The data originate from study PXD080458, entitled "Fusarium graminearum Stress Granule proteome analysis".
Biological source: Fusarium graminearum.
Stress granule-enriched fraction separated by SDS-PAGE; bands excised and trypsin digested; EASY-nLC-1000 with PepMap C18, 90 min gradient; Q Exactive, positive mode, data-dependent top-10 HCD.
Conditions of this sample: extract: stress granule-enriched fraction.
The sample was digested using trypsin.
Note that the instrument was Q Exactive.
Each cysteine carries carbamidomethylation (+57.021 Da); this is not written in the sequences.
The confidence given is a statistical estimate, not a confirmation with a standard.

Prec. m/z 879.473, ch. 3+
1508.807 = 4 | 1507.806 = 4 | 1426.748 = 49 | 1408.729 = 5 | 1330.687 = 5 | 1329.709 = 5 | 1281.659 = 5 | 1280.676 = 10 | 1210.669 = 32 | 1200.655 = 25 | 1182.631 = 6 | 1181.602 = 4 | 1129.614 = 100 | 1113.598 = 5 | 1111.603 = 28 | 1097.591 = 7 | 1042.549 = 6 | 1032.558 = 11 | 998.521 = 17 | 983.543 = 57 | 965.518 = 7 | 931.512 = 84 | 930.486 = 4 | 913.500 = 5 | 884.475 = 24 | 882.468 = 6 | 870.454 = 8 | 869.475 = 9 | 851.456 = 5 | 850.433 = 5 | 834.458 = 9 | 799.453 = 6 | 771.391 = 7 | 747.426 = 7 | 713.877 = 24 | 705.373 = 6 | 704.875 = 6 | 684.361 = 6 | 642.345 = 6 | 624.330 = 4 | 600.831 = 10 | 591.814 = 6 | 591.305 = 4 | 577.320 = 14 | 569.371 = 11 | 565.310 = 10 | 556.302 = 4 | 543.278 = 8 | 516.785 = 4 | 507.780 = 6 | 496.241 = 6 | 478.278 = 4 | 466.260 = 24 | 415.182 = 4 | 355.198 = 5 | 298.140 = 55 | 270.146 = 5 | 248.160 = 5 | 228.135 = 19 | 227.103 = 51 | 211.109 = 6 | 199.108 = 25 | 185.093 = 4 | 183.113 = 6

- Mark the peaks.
  248.160 = y2+ | 577.320 = y5+ | 747.426 = y7+ | 834.458 = y8+ | 931.512 = y9+ | 466.260 = y9++ | 1032.558 = y10+ | 516.785 = y10++ | 1129.614 = y11+ | 565.310 = y11++ | 1200.655 = y12+ | 600.831 = y12++ | 1426.748 = y14+ | 713.877 = y14++ | 884.475 = y17++ | 228.135 = b2+ | 869.475 = b8+ | 998.521 = b9+ | 1111.603 = b10+ | 556.302 = b10++ | 1210.669 = b11+ | 1507.806 = b14+ | 913.500 = y9-H2O+ | 507.780 = y10-H2O++ | 1182.631 = y12-H2O+ | 1408.729 = y14-H2O+ | 704.875 = y14-H2O++ | 211.109 = b2-NH3+ | 496.241 = b5-NH3+ | 185.093 = int(PS) | 199.108 = int(PT) | 227.103 = int(PE) | 270.146 = int(APT) | 298.140 = int(PEA) | 355.198 = int(PSGI) | 415.182 = int(PSTE) | 543.278 = int(PSTEK) | 642.345 = int(PSTEKV) | 705.373 = y14-H2O++ iso1 | 1508.807 = b14+ iso1

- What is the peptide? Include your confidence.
  INPSTEKVELVPEAPTPSGISELTK
Confidence: firm, 99%

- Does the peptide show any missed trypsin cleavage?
  The peptide has 1, after K7.

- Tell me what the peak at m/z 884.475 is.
  That's y17++ at m/z 884.475, in other words the last 17 residues (ELVPEAPTPSGISELTK), charge 2+.

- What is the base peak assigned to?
  It is y11+ at m/z 1129.614: the last 11 residues (PTPSGISELTK), charge 1+.